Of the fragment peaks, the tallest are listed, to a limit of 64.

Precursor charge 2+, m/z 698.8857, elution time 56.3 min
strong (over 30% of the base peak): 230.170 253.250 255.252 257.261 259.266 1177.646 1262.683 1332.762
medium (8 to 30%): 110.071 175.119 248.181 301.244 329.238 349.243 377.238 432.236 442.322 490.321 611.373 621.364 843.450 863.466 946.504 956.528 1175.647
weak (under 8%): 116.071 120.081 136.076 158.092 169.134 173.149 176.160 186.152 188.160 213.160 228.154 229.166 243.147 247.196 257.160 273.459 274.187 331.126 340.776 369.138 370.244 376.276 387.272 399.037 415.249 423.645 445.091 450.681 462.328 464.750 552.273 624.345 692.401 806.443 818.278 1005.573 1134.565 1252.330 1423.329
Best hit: [TMT6plex]-FIMANGM[Oxidation]LVR - 99%
PTMs: a TMT 6/10/11-plex tag on the N-terminus and oxidation on M7 | Molecular formula: C59[13C]4H106N15[15N]O15S2 | Monoisotopic mass: 1395.7570 Da | Intensity explained: 30% | Bond coverage: 9 of 9 | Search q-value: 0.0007 | Precursor neutral mass: 1395.757 Da | Residues the ladder does not order: none
Ions assigned:
230.170	intact tag
377.238	b1
175.119	y1
863.466	b6
490.321	b2
349.243	a1
946.504	b7-CH4SO
621.364	b3
843.450	y8-CH4SO
806.443	b5
692.401	b4
462.328	a2
120.081	Imm-F
158.092	y1-NH3
257.160	y2-NH3
387.272	y3
274.187	y2
370.244	y3-NH3

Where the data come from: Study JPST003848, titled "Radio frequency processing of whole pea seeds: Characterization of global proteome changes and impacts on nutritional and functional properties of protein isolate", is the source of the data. Species of origin: Lathyrus oleraceus subsp. oleraceus. The sample: material: seed protein isolate. The digestion used trypsin. These spectra were measured on Q Exactive.